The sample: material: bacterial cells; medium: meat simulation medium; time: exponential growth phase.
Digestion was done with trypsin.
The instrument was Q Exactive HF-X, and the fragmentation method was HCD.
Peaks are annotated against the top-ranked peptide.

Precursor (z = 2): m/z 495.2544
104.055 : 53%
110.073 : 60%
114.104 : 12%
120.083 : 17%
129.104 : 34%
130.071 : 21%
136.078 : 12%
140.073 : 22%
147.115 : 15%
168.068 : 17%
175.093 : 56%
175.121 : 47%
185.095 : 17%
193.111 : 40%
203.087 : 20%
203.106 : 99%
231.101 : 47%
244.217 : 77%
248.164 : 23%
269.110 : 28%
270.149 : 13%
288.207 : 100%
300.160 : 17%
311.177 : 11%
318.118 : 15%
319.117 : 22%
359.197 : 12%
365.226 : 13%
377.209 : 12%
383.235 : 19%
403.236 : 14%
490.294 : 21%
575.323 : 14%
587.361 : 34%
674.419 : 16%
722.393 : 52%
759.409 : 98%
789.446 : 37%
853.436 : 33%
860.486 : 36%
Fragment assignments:
- 175.121: y1
- 288.207: y2
- 403.236: y3
- 587.361: y5
- 759.409: y7
- 231.101: b2
- 203.106: a2
- 300.160: internal DAL
Call: TEGDALDLR, 99%
Molecular formula: C40H68N12O17 | Precursor error: +11.8 ppm | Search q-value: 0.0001 | Residues whose order the peaks leave open: T1-E2, G3-D4, A5-L6